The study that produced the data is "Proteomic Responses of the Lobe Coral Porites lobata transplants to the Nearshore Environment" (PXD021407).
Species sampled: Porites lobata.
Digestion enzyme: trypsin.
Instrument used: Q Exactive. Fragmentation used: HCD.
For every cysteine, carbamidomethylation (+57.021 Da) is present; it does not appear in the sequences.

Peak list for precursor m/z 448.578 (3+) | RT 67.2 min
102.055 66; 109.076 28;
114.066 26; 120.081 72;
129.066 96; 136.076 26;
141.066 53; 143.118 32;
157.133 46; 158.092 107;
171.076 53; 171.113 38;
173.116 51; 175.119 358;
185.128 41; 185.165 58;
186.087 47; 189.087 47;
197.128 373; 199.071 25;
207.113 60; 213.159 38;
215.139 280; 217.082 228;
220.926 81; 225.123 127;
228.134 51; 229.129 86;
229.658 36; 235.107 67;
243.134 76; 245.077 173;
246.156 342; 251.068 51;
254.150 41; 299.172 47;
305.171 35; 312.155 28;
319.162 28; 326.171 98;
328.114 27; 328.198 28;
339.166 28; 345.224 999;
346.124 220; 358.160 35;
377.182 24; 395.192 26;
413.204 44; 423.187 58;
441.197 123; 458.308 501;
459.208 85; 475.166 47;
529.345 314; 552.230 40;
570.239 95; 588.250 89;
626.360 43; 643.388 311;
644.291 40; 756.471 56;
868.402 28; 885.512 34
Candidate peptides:
1. EITDELNALVAR (0.99)
Calculated monoisotopic mass: 1342.7092 Da | Share of listed intensity explained: 79% | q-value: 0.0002 | Protein: phosphoenolpyruvate carboxykinase (GTP) (PLOB_00004381, A0ABN8QBF0) | Protein's organism: Porites lobata
Fragment assignments: 345.224: y3, 458.308: y4, 175.119: y1, 246.156: y2, 529.345: y5, 643.388: y6, 215.139: a2, 217.082: internal TD, 346.124: internal TDE, 245.077: internal DE, 225.123: b2-H2O, 441.197: b4-H2O, 158.092: y1-NH3, 326.171: b3-H2O, 570.239: b5-H2O, 588.250: b5, 229.129: y2-NH3, 459.208: b4, 243.134: b2, 102.055: a1, 185.165: internal LV-CO, 756.471: y7, 173.116: y3^2, 228.134: internal LN, 189.087: internal TD-CO, 186.087: internal NA, 299.172: internal LNA, 157.133: internal AL-CO, 626.360: y6-NH3, 185.128: internal AL, 213.159: internal LV, 171.113: internal VA, 229.658: y4^2, 358.160: internal DEL, 885.512: y8, 143.118: internal VA-CO, 328.198: y3-NH3, 868.402: b8-H2O, 328.114: internal TDE-H2O, 199.071: internal TD-H2O